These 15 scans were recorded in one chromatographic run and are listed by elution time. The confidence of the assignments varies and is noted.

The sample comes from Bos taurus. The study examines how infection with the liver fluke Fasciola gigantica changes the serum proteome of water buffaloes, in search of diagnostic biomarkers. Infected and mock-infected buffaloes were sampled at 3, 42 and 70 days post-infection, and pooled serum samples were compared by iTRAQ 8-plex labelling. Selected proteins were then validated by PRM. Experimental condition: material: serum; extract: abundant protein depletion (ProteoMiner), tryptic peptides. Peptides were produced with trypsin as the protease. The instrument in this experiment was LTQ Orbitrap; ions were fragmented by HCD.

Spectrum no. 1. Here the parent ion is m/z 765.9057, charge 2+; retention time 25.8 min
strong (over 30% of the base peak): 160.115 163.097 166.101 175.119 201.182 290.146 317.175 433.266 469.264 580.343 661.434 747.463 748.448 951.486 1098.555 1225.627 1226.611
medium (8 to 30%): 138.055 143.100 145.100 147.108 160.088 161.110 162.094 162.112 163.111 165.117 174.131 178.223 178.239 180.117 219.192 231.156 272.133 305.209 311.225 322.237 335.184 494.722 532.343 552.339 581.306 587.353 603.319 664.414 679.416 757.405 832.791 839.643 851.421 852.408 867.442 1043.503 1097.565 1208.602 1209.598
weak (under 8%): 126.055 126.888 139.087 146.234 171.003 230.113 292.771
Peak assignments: 175.119 y1; 290.146 y2; 852.408 y8; 951.486 y9; 1098.555 y10; 433.266 b1; 580.343 b2; 679.416 b3; 552.339 a2; 757.405 p-NH3²⁺
Proposed sequence: [+304.2054]-QFVSSSTTVN[+0.9840]R
Chance of being right: 0.95
Other possibilities: -
PTMs: an iTRAQ 8-plex tag on the N-terminus and deamidation on N10
Precursor error: -1.6 ppm
Share of listed intensity explained: 25%
Protein match: Fibrinogen alpha chain (FGA, P02672)
Order not fixed by the main ion series: S4-V9

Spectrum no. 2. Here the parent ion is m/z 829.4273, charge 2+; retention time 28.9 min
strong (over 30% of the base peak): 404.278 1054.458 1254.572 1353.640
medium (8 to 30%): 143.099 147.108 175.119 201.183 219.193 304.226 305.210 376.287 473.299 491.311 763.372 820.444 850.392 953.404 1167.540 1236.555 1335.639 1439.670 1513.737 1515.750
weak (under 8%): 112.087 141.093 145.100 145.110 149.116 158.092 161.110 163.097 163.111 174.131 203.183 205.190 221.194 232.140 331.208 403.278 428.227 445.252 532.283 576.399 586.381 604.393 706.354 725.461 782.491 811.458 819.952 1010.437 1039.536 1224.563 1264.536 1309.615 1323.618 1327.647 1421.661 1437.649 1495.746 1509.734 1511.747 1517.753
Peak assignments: 175.119 y1; 232.140 y2; 331.208 y3; 445.252 y4; 532.283 y5; 706.354 y7; 763.372 y8; 850.392 y9; 953.404 y10; 1054.458 y11; 1167.540 y12; 1254.572 y13; 404.278 b1; 491.311 b2; 604.393 b3; 1039.536 b8; 1327.647 b11; 158.092 y1-NH3; 428.227 y4-NH3; 1236.555 y13-H2O; 473.299 b2-H2O; 586.381 b3-H2O; 1309.615 b11-H2O; 376.287 a1; 576.399 a3; 112.087 immonium R-NH3; 305.210 cleaved tag
Proposed sequence: [+304.2054]-VSITCSGSSSNVGR
Chance of being right: 0.90
Other possibilities: -

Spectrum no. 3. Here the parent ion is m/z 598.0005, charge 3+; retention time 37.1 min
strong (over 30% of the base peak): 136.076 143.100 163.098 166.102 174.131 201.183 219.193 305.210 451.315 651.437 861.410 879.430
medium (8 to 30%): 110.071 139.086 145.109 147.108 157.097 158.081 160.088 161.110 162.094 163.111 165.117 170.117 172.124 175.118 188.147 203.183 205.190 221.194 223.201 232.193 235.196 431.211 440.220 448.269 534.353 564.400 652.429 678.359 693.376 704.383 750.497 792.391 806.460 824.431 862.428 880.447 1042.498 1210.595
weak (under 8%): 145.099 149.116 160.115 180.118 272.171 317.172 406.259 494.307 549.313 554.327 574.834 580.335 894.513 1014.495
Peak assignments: 451.315 y1; 564.400 y2; 651.437 y3; 750.497 y4; 448.269 b1; 549.313 b2; 678.359 b3; 792.391 b4; 879.430 b5; 1042.498 b6; 861.410 b5-H2O; 1210.595 b8-H2O; 1014.495 a6; 136.076 immonium Y; 305.210 cleaved tag
Proposed sequence: [+304.2054]-E[+14.0157]TENSYVSLK[+304.2054]
Chance of being right: 0.90
Other possibilities: -
PTMs: an iTRAQ 8-plex tag on the N-terminus, methylation on E1 and an iTRAQ 8-plex tag on K10
Precursor error: -4.4 ppm
Share of listed intensity explained: 36%
Protein match: Pentraxin family member (CRP, C4T8B4)
Order not fixed by the main ion series: none

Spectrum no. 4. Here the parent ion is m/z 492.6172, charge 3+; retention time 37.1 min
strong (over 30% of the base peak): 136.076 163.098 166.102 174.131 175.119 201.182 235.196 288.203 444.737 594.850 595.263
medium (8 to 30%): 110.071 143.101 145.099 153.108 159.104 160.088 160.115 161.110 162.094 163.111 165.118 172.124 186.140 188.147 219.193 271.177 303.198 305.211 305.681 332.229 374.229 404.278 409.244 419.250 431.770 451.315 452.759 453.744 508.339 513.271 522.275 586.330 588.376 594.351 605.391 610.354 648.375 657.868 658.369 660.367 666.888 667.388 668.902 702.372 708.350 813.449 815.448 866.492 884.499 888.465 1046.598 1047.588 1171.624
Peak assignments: none
Proposed sequence: unassigned

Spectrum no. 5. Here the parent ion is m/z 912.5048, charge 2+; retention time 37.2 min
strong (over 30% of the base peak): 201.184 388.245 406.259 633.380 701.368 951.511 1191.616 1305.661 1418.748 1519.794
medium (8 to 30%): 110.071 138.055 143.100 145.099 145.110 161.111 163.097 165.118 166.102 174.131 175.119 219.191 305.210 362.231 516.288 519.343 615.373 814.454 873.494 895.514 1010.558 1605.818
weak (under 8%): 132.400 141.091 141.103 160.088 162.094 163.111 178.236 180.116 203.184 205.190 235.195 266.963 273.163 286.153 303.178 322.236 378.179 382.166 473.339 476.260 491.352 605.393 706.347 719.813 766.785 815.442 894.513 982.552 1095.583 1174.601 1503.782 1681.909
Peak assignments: 175.119 y1; 303.178 y2; 516.288 y5; 701.368 y7; 814.454 y8; 951.511 y9; 476.260 y9²⁺; 1191.616 y11; 1305.661 y12; 1418.748 y13; 406.259 b1; 519.343 b2; 633.380 b3; 873.494 b5; 1010.558 b6; 286.153 y2-NH3; 1174.601 y11-NH3; 615.373 b3-H2O; 491.352 a2; 605.393 a3; 378.179 int. PE[+14.0157]H; 110.071 immonium H; 305.210 cleaved tag
Proposed sequence: [+304.2054]-TLNPE[+14.0157]HLGQGGVQR
Chance of being right: 0.90
Other possibilities: -
PTMs: an iTRAQ 8-plex tag on the N-terminus and methylation on E5
Precursor error: -0.3 ppm
Share of listed intensity explained: 54%
Protein match: Complement C3 (C3, Q2UVX4)
Order not fixed by the main ion series: P4-E5, G8-Q9, G10-V12

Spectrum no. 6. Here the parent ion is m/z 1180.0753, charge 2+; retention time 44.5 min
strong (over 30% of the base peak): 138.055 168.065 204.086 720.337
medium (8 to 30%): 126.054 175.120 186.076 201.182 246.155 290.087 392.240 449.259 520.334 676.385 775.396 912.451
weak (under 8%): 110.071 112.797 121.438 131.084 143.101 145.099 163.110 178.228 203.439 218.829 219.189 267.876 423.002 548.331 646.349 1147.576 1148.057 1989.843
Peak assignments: 175.120 y1; 246.155 y2; 646.349 y6; 775.396 y7; 912.451 y8; 392.240 b1; 449.259 b2; 548.331 b3; 676.385 b4; 520.334 a3; 1147.576 p-CH4SO²⁺; 110.071 immonium H
Proposed sequence: [+304.2054]-SGVQM[+15.9949]NTNFFHETGLEAR picked at isotope +1
Chance of being right: 0.98
Other possibilities: -
PTMs: an iTRAQ 8-plex tag on the N-terminus and oxidation on M5
Share of listed intensity explained: 23%
Protein match: Apolipoprotein B (APOB, E1BNR0)
Order not fixed by the main ion series: M5-F10, T13-E16

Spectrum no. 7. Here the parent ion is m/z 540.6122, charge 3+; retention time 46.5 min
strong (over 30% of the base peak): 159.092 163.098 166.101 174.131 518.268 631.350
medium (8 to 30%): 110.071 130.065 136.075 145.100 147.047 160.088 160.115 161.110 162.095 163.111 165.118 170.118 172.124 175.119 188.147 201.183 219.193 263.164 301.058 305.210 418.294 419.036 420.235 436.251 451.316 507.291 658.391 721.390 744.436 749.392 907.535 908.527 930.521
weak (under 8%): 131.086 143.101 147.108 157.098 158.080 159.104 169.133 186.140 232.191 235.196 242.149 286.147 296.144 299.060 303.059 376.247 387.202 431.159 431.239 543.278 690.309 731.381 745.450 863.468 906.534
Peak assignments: 175.119 y1; 431.239 y3; 518.268 y4; 631.350 y5; 744.436 y6; 930.521 y7; 242.149 b2; 543.278 b5; 690.309 b6; 286.147 y2-NH3; 159.092 immonium W
Proposed sequence: LQETAM[+15.9949]WLLSQQR
Chance of being right: 0.98
Other possibilities: -
PTMs: oxidation on M6
Precursor error: +0.6 ppm
Share of listed intensity explained: 25%
Protein match: Complement component 4A (C4A, A0AAA9S3H4)
Order not fixed by the main ion series: L1-Q2, E3-A5

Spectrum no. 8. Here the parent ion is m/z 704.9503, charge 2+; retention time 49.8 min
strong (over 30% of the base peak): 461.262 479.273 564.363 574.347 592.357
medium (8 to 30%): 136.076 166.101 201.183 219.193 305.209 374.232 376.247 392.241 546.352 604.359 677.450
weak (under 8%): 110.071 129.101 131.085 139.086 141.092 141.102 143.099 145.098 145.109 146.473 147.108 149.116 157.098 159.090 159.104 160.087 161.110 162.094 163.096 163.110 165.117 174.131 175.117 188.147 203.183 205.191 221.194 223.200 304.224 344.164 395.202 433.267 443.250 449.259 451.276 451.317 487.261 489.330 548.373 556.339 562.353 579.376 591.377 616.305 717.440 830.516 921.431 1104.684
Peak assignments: none
Proposed sequence: unidentified

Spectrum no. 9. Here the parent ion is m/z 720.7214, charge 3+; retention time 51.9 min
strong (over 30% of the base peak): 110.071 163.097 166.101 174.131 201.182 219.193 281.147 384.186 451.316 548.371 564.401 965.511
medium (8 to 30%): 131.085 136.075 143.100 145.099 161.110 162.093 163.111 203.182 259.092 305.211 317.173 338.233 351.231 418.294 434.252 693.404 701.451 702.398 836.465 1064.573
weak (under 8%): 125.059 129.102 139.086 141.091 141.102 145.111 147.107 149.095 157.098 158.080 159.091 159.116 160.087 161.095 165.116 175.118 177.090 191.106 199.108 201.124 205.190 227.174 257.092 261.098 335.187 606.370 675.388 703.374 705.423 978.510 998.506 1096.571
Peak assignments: 451.316 y1; 564.401 y2; 701.451 y3; 351.231 y3²⁺; 1096.571 y6; 418.294 b1; 606.370 b3; 693.404 b4; 836.465 b5; 965.511 b6; 1064.573 b7; 675.388 b4-H2O; 110.071 immonium H; 305.211 cleaved tag
Proposed sequence: [+304.2054]-ISTSE[+14.0157]EVC[+58.0055]SFHLK[+304.2054]
Chance of being right: 0.40
Other possibilities: none of these 0.60

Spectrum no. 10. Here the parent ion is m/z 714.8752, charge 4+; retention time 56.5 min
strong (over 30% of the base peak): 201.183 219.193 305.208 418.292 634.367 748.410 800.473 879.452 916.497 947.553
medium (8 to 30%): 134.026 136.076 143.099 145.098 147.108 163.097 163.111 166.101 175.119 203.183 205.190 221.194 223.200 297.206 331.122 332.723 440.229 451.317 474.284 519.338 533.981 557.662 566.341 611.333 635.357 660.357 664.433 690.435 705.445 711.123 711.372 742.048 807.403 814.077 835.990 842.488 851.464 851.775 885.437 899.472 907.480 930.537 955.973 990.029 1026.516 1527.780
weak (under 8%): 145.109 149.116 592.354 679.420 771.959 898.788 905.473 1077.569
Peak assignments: 175.119 y1; 664.433 y3; 332.723 y3²⁺; 947.553 y6; 474.284 y6²⁺; 690.435 y7²⁺; 771.959 y8²⁺; 800.473 y9²⁺; 533.981 y9³⁺; 835.990 y10²⁺; 557.662 y10³⁺; 916.497 y11²⁺; 611.333 y11³⁺; 990.029 y12²⁺; 660.357 y12³⁺; 418.292 b1; 519.338 b2; 634.367 b3; 930.537 y6-NH3; 907.480 y11-H2O²⁺; 136.076 immonium Y; 305.208 cleaved tag
Proposed sequence: [+304.2054]-ITDN[-17.0265]M[+15.9949]FC[+58.0055]AGYK[+304.2054]PGEGK[+304.2054]R
Chance of being right: 0.30
Other possibilities: none of these 0.70

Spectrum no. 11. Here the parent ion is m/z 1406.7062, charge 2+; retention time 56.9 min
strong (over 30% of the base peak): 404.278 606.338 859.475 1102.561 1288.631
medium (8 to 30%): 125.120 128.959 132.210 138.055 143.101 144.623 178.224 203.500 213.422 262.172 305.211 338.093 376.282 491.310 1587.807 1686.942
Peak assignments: 859.475 y8; 1102.561 y10; 1288.631 y12; 1587.807 y15; 404.278 b1; 491.310 b2; 606.338 b3; 376.282 a1; 305.211 cleaved tag
Proposed sequence: [+304.2054]-VSN[+0.9840]GAGTM[+15.9949]SVSLVADENPFAQGALR
Chance of being right: 0.90
Other possibilities: -
PTMs: an iTRAQ 8-plex tag on the N-terminus, deamidation on N3 and oxidation on M8
Precursor error: -1.3 ppm
Share of listed intensity explained: 73%
Protein match: Gelsolin (GSN, Q3SX14)
Order not fixed by the main ion series: G4-V10, S11-V13, A14-D15, E16-N17, P18-R25

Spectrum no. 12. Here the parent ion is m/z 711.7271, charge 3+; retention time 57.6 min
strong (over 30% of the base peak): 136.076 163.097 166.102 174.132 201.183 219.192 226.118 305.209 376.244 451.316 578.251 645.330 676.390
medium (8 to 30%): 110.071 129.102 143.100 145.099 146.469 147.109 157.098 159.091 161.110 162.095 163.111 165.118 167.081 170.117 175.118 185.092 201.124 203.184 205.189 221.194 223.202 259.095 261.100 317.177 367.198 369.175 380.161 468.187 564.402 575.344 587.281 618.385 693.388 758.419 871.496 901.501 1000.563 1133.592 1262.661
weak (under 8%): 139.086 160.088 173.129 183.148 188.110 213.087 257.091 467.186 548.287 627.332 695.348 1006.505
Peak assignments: 175.118 y1; 645.330 y6; 758.419 y7; 871.496 y8; 1133.592 y10; 376.244 b1; 575.344 b3; 676.390 b4; 901.501 b6; 1000.563 b7; 1262.661 b9; 587.281 int. PQVFD; 305.209 cleaved tag
Proposed sequence: [+304.2054]-AQATPQVFDLLPSASQR
Chance of being right: 0.99
Other possibilities: -
PTMs: an iTRAQ 8-plex tag on the N-terminus
Precursor error: +2.9 ppm
Share of listed intensity explained: 30%
Protein match: Thrombospondin-4 (THBS4, Q3SWW8)
Specificity: one end was not made by the enzyme
Order not fixed by the main ion series: Q2-A3, P5-Q6, F8-D9, P12-Q16

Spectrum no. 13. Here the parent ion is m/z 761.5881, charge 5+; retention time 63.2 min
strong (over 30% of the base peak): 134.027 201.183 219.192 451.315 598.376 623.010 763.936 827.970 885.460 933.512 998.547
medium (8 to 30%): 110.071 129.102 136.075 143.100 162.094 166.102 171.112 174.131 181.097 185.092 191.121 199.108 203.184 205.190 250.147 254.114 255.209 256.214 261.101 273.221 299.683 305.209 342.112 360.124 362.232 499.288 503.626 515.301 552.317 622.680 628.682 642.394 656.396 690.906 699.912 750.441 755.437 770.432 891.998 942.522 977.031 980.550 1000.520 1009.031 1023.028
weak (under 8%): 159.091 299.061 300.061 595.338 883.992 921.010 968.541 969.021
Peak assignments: 451.315 y1; 598.376 y2; 770.432 y4; 885.460 y5; 998.547 y6; 362.232 b1; 499.288 b2; 250.147 b2²⁺; 299.683 b3²⁺; 656.396 b9²⁺; 699.912 b10²⁺; 763.936 b11²⁺; 827.970 b12²⁺; 552.317 b12³⁺; 891.998 b13²⁺; 942.522 b14²⁺; 628.682 b14³⁺; 1023.028 b15²⁺; 980.550 y6-H2O; 690.906 b10-H2O²⁺; 755.437 b11-NH3²⁺; 933.512 b14-H2O²⁺; 171.112 int. PT-CO; 181.097 int. PT-H2O; 199.108 int. PT; 342.112 int. TC[+58.0055]P-H2O; 360.124 int. TC[+58.0055]P; 110.071 immonium H; 305.209 cleaved tag
Proposed sequence: [+304.2054]-GHVLFRPTVSQQQTC[+58.0055]PTC[+58.0055]STTLLN[+0.9840]GDFK[+304.2054]
Chance of being right: 0.90
Other possibilities: -
Protein match: Inter-alpha-trypsin inhibitor heavy chain H1 (ITIH1, Q0VCM5)

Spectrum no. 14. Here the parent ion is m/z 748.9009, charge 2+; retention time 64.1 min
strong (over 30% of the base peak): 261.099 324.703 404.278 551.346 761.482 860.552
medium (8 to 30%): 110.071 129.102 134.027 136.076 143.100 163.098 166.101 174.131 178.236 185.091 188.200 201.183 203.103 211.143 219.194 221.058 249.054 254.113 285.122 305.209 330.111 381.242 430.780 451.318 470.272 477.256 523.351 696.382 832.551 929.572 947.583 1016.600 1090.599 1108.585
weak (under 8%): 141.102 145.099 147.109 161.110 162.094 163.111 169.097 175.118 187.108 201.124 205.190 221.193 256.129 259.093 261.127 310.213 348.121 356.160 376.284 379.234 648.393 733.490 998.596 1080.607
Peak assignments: 203.103 y2; 404.278 b1; 551.346 b2; 648.393 b3; 761.482 b4; 860.552 b5; 947.583 b6; 1108.585 b7; 185.091 y2-H2O; 929.572 b6-H2O; 1090.599 b7-H2O; 376.284 a1; 523.351 a2; 733.490 a4; 832.551 a5; 1080.607 a7; 169.097 int. VS-H2O; 187.108 int. VS; 211.143 int. PL; 221.058 int. SC[+58.0055]-CO; 249.054 int. SC[+58.0055]; 310.213 int. PLV; 330.111 int. VSC[+58.0055]-H2O; 348.121 int. VSC[+58.0055]; 305.209 cleaved tag
Proposed sequence: [+304.2054]-VFPLVSC[+58.0055]VSSP
Chance of being right: 0.90
Other possibilities: -

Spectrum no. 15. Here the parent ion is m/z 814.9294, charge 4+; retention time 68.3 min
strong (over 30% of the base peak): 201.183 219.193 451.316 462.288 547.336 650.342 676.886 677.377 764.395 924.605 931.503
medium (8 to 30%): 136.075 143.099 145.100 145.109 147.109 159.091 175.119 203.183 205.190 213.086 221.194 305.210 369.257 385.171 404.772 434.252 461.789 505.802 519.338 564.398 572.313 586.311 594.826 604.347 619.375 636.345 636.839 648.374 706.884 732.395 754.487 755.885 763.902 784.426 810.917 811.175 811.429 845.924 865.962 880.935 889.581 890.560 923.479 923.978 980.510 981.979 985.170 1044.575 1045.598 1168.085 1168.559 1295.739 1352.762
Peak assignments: 451.316 y1; 564.398 y2; 434.252 b1; 547.336 b2; 931.503 b6; 1044.575 b7; 519.338 a2; 136.075 immonium Y; 159.091 immonium W; 305.210 cleaved tag
Proposed sequence: [+304.2054]-ELPTADLMQEWGDAVQYNPDIIK[+304.2054] picked at isotope +2
Chance of being right: 0.80
Other possibilities: none of these 0.20